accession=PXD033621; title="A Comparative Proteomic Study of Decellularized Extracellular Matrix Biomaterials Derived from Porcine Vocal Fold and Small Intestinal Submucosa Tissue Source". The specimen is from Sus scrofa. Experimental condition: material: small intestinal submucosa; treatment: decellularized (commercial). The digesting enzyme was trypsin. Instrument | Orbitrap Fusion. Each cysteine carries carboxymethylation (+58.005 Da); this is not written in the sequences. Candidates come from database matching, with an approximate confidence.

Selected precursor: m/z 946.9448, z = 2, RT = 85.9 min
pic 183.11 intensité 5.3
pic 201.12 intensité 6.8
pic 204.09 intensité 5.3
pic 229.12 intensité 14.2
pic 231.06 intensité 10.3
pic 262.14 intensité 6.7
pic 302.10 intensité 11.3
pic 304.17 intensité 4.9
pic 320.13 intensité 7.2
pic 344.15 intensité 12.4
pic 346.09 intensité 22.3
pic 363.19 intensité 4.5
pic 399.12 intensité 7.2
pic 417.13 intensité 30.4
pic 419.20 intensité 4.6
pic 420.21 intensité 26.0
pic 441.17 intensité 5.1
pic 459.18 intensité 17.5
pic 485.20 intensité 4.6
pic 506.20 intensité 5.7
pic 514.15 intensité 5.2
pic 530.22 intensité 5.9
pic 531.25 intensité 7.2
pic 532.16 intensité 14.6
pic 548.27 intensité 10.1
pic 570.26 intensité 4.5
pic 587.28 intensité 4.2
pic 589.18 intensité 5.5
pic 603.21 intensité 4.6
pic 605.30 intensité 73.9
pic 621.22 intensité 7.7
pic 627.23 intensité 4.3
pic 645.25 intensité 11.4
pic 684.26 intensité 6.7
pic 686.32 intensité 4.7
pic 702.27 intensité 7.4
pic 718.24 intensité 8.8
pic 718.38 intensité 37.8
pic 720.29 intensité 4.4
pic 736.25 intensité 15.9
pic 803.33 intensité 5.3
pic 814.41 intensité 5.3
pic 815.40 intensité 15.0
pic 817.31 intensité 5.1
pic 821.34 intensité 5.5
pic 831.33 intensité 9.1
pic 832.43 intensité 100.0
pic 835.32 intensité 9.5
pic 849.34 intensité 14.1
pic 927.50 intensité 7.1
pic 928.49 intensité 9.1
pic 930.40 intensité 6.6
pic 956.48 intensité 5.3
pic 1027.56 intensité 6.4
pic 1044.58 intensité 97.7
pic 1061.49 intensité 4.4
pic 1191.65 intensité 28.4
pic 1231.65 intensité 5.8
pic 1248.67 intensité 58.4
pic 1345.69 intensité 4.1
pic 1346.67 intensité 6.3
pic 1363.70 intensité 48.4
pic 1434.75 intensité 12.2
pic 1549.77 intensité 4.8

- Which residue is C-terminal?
  That is lysine (K).

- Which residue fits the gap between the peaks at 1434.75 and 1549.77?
  The observed gap, 115.02, agrees with the residue mass of aspartate (D), 115.03.

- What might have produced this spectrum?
    IDDDADGFVINLGQGTDK | 0.99

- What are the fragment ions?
  262.14 y2 +DK, 363.19 y3 +T, 420.21 y4 +G, 548.27 y5 +Q, 605.30 y6 +G, 718.38 y7 +L, 832.43 y8 +N, 1044.58 y10 +VI, 1191.65 y11 +F, 1248.67 y12 +G, 1363.70 y13 +D, 1434.75 y14 +A, 1549.77 y15 +D, 229.12 b2 +ID, 344.15 b3 +D, 459.18 b4 +D, 530.22 b5 +A, 645.25 b6 +D, 702.27 b7 +G, 849.34 b8 +F, 1061.49 b10 +VI, 531.25 y5-NH3, 587.28 y6-H2O, 814.41 y8-H2O, 815.40 y8-NH3, 927.50 y9-H2O, 928.49 y9-NH3, 1027.56 y10-NH3, 1231.65 y12-NH3, 1345.69 y13-H2O, 1346.67 y13-NH3, 441.17 b4-H2O, 627.23 b6-H2O, 684.26 b7-H2O, 831.33 b8-H2O, 930.40 b9-H2O, 201.12 a2, 821.34 a8, 231.06 internal DD, 302.10 internal DDA, 304.17 internal GFV, 320.13 internal DGF, 346.09 internal DDD, 417.13 internal DDDA, 419.20 internal DGFV

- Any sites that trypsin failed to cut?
  No, none.